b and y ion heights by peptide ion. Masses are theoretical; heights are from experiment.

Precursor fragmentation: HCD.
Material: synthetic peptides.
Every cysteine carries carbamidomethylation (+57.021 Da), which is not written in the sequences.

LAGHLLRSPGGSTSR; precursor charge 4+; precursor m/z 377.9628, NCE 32
748.358, 0.041 y8 | 662.858, 0.046 y13^2+ | 661.326, 0.082 y7 | 634.347, 0.076 y12^2+ | 565.817, 1.000 y11^2+ | 564.274, 0.082 y6 | 530.307, 0.027 b11^2+ | 509.275, 0.556 y10^2+
507.252, 0.062 y5 | 465.920, 0.422 y14^3+ | 452.733, 0.102 y9^2+ | 450.231, 0.039 y4 | 442.241, 0.198 y13^3+ | 423.234, 0.554 y12^3+ | 379.209, 0.068 b4 | 363.199, 0.108 y3
331.167, 0.048 y7^2+ | 262.151, 0.083 y2 | 175.119, 0.121 y1

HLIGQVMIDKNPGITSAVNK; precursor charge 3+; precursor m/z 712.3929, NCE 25
1135.629, 0.056 b10 | 1007.534, 0.224 b9 | 1000.542, 0.306 y10 | 999.556, 0.231 y19^2+ | 943.014, 0.928 y18^2+ | 892.507, 0.194 b8 | 886.499, 1.000 y9 | 789.446, 0.061 y8
779.423, 0.170 b7 | 758.919, 0.037 b14^2+ | 744.398, 0.061 y14^2+ | 702.377, 0.054 b13^2+ | 648.383, 0.222 b6 | 625.340, 0.418 b11^2+ | 622.336, 0.038 y12^2+ | 619.341, 0.161 y6
564.822, 0.072 y11^2+ | 500.775, 0.131 y10^2+ | 443.753, 0.148 y9^2+ | 364.234, 0.127 b3 | 261.156, 0.159 y2 | 251.150, 0.422 b2 | 147.113, 0.044 y1

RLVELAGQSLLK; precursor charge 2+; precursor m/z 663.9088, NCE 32
1180.705, 0.478 b11 | 1170.709, 0.051 y11 | 1067.621, 1.000 b10 | 958.557, 0.034 y9 | 954.537, 0.990 b9 | 867.505, 0.415 b8 | 829.514, 0.054 y8 | 739.446, 0.277 b7
716.430, 0.054 y7 | 682.425, 0.572 b6 | 645.393, 0.088 y6 | 611.388, 0.242 b5 | 498.303, 0.223 b4 | 477.772, 0.380 b9^2+ | 460.313, 0.145 y4 | 434.256, 0.119 b8^2+
373.281, 0.107 y3 | 370.227, 0.095 b7^2+ | 369.261, 0.085 b3 | 341.716, 0.111 b6^2+ | 260.197, 0.664 y2 | 147.113, 0.762 y1

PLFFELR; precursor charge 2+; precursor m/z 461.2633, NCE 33
824.466, 0.493 y6 | 711.382, 1.000 y5 | 564.314, 0.283 y4 | 417.246, 0.061 y3 | 358.213, 0.035 b3 | 288.203, 0.199 y2 | 211.144, 0.311 b2 | 175.119, 0.100 y1

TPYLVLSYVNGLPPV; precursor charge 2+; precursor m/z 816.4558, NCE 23
1417.773, 0.002 b13 | 1320.720, 0.205 b12 | 1207.636, 0.070 b11 | 1157.656, 0.001 y11 | 1150.614, 0.011 b10 | 1058.588, 0.002 y10 | 1036.571, 0.035 b9 | 945.504, 0.002 y9
937.503, 0.014 b8 | 858.472, 0.006 y8 | 774.440, 0.012 b7 | 695.409, 0.002 y7 | 687.408, 0.025 b6 | 596.340, 0.003 y6 | 574.324, 0.018 b5 | 475.255, 0.005 b4
425.276, 0.003 y4 | 362.171, 0.002 b3 | 312.192, 1.000 y3 | 215.139, 0.050 y2